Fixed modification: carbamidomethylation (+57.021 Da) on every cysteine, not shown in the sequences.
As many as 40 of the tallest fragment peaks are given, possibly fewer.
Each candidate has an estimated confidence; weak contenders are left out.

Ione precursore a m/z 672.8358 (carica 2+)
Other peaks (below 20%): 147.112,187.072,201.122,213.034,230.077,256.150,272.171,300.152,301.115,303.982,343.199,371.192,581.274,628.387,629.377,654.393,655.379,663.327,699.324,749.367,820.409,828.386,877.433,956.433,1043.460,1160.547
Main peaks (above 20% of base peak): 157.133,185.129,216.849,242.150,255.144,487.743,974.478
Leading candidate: ALGEPGASASEVEK (99%)
PTMs: none
Calculated monoisotopic mass: 1343.6569 Da
Bonds covered: 7 of 13
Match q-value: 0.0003
From protein: Opioid growth factor receptor (OGFR, Q2HJD3)
Residues: 387-400
Organism: Bos taurus
Precursor neutral mass: 1343.657 Da
Stretches of unproven order: A1-L2, S8-E13
Fragment matches: 974.478 -> y10, 487.743 -> y10 2+, 242.150 -> b3, 157.133 -> a2, 185.129 -> b2, 187.072 -> internal-GE, 371.192 -> b4, 1160.547 -> y12, 877.433 -> y9, 343.199 -> a4, 749.367 -> y7, 147.112 -> y1, 820.409 -> y8

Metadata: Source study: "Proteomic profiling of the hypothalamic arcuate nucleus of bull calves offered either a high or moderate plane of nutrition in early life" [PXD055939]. In terms of species, the sample is from Bos taurus. Recorded for this sample: material: hypothalamic arcuate nucleus. The peptides result from digestion with trypsin. The spectra come from Q Exactive HF, and fragmentation was by HCD.